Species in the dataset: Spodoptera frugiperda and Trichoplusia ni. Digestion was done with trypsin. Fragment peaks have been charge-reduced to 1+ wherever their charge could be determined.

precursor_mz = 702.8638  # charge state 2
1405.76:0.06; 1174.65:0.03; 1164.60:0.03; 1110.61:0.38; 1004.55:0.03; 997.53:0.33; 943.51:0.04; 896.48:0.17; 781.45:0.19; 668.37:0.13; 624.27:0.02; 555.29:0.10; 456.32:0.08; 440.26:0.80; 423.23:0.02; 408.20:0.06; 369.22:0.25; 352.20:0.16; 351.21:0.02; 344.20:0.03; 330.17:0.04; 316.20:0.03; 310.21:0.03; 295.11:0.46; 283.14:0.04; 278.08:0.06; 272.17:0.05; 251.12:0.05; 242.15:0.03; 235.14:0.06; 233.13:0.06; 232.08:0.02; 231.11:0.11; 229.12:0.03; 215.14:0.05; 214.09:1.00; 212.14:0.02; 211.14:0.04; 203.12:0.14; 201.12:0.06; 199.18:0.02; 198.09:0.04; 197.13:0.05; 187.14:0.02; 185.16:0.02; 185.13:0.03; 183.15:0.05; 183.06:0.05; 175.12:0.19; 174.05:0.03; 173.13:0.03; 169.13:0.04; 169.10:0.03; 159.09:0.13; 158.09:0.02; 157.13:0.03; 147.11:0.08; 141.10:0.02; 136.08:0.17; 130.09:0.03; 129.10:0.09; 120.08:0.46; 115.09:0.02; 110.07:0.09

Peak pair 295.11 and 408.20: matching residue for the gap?
The match is leucine or isoleucine (L/I): gap 113.09, residue mass 113.08.

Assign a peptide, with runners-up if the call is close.
FM(+15.99)ITDILDAPPR
ID confidence: 99%
Could also be: none close

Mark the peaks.
120.08 = immonium F, 141.10 = internal AP-CO, 158.09 = y1-NH3, 169.10 = internal AP, 175.12 = y1, 187.14 = internal IT-CO, 197.13 = internal IT-H2O, 201.12 = internal DI-CO, 215.14 = internal IT, 229.12 = internal DI, 231.11 = b2-CH4SO, 272.17 = y2, 295.11 = b2, 330.17 = internal ITD, 344.20 = b3-CH4SO, 351.21 = y3-H2O, 352.20 = y3-NH3, 369.22 = y3, 408.20 = b3, 423.23 = y4-NH3, 440.26 = y4, 555.29 = y5, 624.27 = b5, 668.37 = y6, 781.45 = y7, 896.48 = y8, 997.53 = y9, 1110.61 = y10